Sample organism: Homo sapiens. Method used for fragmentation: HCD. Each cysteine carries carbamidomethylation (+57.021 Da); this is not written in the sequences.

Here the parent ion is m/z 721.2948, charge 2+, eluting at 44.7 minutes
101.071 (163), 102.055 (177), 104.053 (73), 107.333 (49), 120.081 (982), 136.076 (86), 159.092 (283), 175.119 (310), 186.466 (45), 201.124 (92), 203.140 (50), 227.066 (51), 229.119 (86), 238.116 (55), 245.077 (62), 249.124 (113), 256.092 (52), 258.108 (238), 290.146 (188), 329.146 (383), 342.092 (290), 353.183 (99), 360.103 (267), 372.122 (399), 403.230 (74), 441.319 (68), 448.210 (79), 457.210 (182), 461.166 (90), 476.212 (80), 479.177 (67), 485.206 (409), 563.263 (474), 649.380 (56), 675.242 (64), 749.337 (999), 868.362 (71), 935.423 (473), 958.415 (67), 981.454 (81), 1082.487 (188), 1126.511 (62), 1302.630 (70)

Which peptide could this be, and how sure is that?
EDDFWWCIDR
How sure: 0.99
Runners-up: none

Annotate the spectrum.
y1 (175.119); y2 (290.146); y3 (403.230); y4 (563.263); y5 (749.337); y6 (935.423); y7 (1082.487); b2 (245.077); b3 (360.103); b2-18 (227.066); b3-18 (342.092); b5-18 (675.242); a1 (102.055); int ID-28 (201.124); int ID (229.119); immonium F (120.081); immonium W (159.092)

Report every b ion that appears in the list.
b2 and b3.

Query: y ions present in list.
y1, y2, y3, y4, y5, y6 and y7.

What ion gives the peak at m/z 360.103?
What appears at m/z 360.103 is b3, namely the first 3 residues (EDD), charge 1+.